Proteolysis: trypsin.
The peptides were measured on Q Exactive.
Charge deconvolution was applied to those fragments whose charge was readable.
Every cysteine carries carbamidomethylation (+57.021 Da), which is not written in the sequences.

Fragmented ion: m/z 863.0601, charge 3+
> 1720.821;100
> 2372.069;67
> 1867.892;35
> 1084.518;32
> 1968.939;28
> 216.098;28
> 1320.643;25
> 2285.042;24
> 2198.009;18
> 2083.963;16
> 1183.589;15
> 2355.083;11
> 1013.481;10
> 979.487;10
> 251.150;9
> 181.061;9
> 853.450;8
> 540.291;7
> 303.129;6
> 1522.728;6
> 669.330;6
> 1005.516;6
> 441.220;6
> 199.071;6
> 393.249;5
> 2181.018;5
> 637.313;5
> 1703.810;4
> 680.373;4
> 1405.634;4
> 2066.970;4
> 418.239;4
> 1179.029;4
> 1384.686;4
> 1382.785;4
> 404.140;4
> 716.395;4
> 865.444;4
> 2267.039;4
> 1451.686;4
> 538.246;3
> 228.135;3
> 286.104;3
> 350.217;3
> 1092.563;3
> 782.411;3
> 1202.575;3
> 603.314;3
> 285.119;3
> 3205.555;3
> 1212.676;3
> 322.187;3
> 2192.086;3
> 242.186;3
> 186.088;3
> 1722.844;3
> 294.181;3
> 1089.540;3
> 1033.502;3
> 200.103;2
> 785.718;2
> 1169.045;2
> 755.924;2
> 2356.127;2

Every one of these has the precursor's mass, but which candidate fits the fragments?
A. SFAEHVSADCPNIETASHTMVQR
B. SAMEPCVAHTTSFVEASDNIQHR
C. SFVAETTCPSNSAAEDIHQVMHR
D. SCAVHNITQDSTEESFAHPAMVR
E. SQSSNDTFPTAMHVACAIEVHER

The answer is E, SQSSNDTFPTAMHVACAIEVHER. Matches (b and y ions) = 1 for A, 0 for B, 0 for C, 1 for D and 20 for E.

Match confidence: confident, 99%
Identified fragments: 199.071 -> b2-17, 216.098 -> b2, 285.119 -> b3-18, 286.104 -> b3-17, 303.129 -> b3, 404.140 -> internal-SSND, 441.220 -> y3, 538.246 -> internal-PTAMH, 540.291 -> y4, 637.313 -> internal-PTAMHV, 669.330 -> y5, 782.411 -> y6, 853.450 -> y7, 1013.481 -> y8, 1084.518 -> y9, 1183.589 -> y10, 1320.643 -> y11, 1451.686 -> y12, 1522.728 -> y13, 1703.810 -> y15-17, 1720.821 -> y15, 1867.892 -> y16, 1968.939 -> y17, 2083.963 -> y18, 2198.009 -> y19, 2267.039 -> y20-18, 2285.042 -> y20, 2372.069 -> y21